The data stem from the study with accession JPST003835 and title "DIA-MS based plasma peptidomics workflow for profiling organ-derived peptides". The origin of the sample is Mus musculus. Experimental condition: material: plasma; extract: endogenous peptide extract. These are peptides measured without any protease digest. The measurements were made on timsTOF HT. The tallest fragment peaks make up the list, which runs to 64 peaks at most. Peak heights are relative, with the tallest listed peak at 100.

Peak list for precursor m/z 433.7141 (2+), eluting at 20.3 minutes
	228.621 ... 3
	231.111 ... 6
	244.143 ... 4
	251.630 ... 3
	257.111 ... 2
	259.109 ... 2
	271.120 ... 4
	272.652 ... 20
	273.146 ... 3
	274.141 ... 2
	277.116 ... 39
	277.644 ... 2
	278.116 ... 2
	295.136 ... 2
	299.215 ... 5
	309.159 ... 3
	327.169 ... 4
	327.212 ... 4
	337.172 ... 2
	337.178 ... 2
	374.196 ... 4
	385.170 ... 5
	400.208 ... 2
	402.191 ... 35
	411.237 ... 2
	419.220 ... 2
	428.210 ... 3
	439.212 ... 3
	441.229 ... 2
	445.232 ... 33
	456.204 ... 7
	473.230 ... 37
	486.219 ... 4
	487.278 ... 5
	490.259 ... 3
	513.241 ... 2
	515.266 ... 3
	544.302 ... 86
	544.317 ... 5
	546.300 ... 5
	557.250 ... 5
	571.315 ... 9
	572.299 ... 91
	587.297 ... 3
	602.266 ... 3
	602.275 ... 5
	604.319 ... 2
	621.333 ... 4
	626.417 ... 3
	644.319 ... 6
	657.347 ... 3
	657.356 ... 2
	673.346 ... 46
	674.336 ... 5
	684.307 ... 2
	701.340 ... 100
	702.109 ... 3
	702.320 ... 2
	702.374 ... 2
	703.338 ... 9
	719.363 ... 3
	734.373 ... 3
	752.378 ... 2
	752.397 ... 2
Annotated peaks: 621.333: y5 | 752.378: y6 | 402.191: b4 | 473.230: b5 | 572.299: b6 | 701.340: b7 | 277.116: y2-H2O | 734.373: y6-H2O | 385.170: b4-NH3 | 456.204: b5-NH3 | 684.307: b7-NH3 | 374.196: a4 | 445.232: a5 | 544.302: a6 | 673.346: a7 | 327.212: int. RAV
Plausible peptides:
* GGMRAVEF | confident
Modifications: none
Molecular formula: C37H59N11O11S
Calculated monoisotopic mass: 865.4116 Da
Backbone bonds with an ion: 6 of 7
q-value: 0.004
Taxon: Mus musculus
Measured neutral mass: 865.414 Da